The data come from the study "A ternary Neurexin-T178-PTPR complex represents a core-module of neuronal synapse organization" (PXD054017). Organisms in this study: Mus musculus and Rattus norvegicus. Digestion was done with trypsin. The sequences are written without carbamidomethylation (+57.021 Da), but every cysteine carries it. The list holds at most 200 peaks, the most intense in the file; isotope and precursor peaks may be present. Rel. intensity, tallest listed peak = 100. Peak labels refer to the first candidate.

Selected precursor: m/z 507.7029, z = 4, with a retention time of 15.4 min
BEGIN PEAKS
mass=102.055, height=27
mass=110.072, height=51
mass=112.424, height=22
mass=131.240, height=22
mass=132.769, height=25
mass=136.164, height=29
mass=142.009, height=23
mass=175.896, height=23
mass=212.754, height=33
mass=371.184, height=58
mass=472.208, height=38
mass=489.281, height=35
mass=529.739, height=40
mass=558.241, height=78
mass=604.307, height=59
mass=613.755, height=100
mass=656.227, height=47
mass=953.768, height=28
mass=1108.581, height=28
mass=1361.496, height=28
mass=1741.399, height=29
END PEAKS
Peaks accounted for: y4 = 489.28; y5 = 604.31; y6(2+) = 371.18; y9(2+) = 529.74; y10(2+) = 558.24; b7 = 656.23; y11-NH3(2+) = 613.76; imm(E) = 102.06; imm(H) = 110.07
Top hit: DSGHGDSEQGDSDHDVTNR [0.90]
Calculated monoisotopic mass: 2026.7849 Da
Precursor mass error: -1.2 ppm
Residues the ladder does not order: D1-S7, E8-Q9, D11-D13, V16-R19